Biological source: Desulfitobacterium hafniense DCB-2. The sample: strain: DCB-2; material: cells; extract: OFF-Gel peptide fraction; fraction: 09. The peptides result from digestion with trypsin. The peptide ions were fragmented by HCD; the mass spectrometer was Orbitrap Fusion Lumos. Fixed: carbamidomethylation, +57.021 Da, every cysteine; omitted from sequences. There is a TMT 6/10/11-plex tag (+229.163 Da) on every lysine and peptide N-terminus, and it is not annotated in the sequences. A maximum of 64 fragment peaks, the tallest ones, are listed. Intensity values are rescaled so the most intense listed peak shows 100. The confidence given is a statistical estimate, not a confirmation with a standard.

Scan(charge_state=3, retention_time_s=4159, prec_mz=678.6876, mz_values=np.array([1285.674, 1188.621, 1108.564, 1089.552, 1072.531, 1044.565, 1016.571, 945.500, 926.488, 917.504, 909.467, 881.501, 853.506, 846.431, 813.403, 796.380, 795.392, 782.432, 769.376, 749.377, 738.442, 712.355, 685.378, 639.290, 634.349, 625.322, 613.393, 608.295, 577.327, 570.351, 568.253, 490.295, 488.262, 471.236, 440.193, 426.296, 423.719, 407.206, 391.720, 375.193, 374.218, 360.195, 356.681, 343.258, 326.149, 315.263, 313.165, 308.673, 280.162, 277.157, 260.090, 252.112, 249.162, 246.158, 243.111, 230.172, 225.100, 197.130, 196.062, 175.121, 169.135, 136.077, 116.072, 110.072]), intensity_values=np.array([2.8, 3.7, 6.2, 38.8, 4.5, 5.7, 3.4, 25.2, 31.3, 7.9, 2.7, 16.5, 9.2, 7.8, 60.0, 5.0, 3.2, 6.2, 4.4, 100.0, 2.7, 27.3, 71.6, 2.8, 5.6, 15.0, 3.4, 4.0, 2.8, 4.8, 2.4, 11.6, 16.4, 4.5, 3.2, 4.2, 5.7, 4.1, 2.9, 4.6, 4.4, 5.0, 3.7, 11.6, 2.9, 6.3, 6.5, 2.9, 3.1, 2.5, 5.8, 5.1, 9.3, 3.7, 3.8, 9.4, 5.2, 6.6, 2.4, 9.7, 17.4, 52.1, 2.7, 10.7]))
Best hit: LM(ox)SGDPVYITSHNQAR (99%)
Calculated mass: 2033.0203 Da | Precursor mass error: +10.1 ppm | Matched intensity: 93% | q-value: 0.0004 | Protein match: UPF0297 protein Dhaf_3564 (Dhaf_3564, B8FQC1) | Observed mass: 2033.041 Da | Cleavage: one end was not made by the enzyme | Order not shown by the fragments: none
Labelled peaks: 749.377 b5, 685.378 b5-CH4SO, 813.403 y7, 136.077 immonium Y, 1089.552 y9, 926.488 y8, 712.355 y6, 945.500 b7, 169.135 internal-PV-CO, 881.501 b7-CH4SO, 488.262 y4, 625.322 y5, 343.258 b1, 490.295 b2, 110.072 immonium H, 175.121 y1, 230.172 intact tag, 249.162 internal-YI-CO, 917.504 a7, 846.431 b6, 197.130 internal-PV, 313.165 y5++, 315.263 a1, 782.432 b6-CH4SO, 1108.564 b8, 260.090 internal-SGD, 1044.565 b8-CH4SO, 634.349 b4, 225.100 internal-SH, 252.112 internal-HN, 796.380 y7-NH3, 360.195 internal-PVY, 570.351 b4-CH4SO, 1072.531 y9-NH3, 471.236 y4-NH3, 374.218 y3, 426.296 b2-CH4SO, 407.206 y7++, 608.295 y5-NH3, 243.111 internal-NQ, 356.681 y6++, 246.158 y2, 1188.621 y10, 440.193 internal-TSHN, 795.392 y7-H2O, 326.149 internal-TSH, 577.327 b3, 1285.674 y11, 909.467 y8-NH3, 277.157 internal-YI